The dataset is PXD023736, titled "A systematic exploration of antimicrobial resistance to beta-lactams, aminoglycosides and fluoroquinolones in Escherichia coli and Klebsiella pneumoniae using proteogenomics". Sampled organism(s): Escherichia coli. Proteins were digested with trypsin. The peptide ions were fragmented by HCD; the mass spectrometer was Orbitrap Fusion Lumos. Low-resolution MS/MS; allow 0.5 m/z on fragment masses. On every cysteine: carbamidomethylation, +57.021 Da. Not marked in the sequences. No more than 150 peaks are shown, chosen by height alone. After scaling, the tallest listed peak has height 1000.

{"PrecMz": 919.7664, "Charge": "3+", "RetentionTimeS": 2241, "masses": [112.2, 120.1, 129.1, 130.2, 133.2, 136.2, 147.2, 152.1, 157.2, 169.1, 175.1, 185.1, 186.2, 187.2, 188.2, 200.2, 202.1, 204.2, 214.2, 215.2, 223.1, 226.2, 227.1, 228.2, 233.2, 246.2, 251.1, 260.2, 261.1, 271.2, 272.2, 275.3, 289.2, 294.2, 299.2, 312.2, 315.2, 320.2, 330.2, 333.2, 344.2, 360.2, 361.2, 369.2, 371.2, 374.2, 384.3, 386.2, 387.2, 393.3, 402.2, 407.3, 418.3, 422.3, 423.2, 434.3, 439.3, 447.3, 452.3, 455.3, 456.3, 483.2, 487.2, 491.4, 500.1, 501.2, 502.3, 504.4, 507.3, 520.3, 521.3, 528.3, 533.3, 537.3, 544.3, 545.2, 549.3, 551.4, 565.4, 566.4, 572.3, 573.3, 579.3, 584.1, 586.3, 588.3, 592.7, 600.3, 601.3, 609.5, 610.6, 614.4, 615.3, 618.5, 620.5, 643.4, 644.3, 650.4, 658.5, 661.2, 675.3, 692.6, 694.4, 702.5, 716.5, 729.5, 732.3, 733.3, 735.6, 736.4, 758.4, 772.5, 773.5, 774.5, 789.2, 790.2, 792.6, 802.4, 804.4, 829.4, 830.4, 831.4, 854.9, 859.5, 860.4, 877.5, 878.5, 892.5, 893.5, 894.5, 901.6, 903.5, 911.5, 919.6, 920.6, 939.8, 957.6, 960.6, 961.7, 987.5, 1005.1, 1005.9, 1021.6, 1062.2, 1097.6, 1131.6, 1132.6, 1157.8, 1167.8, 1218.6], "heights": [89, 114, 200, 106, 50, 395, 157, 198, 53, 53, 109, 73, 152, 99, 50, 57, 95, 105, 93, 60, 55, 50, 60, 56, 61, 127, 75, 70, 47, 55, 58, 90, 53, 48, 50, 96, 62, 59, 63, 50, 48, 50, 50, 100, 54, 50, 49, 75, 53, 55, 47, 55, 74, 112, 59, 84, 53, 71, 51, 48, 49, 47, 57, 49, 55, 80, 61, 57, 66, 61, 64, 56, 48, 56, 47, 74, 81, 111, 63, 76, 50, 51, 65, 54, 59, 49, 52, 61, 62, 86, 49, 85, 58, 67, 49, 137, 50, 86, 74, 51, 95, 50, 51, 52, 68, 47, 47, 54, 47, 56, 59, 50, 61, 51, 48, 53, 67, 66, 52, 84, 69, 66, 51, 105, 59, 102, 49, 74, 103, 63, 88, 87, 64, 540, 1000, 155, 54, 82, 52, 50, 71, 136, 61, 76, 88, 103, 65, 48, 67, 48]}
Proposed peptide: YSSNIALMCGSGCAGAHKELVEFAGK
Confidence in the match: very high
Elemental formula: C117H185N33O38S3; Share of listed intensity explained: 18%; Backbone bonds with an ion: 14 of 25; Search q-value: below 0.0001; From protein: Pyruvate dehydrogenase [ubiquinone] (poxB, P07003); Species: Escherichia coli; Residues whose order the peaks leave open: Y1-S2, S3-N4, A6-L7, C9-A14, G15-A16, H17-K18, E19-L20
Assigned peaks: y1 at 147.2, y2 at 204.2, y3 at 275.3, y4 at 422.3, y5 at 551.4, y6 at 650.4, y8 at 892.5, y10 at 1157.8, y12^2+ at 643.4, y18^2+ at 939.8, y19^2+ at 1005.1, b2 at 251.1, b4 at 452.3, b5 at 565.4, y1-18 at 129.1, y2-18 at 186.2, a2 at 223.1, imm F at 120.1, imm Y at 136.2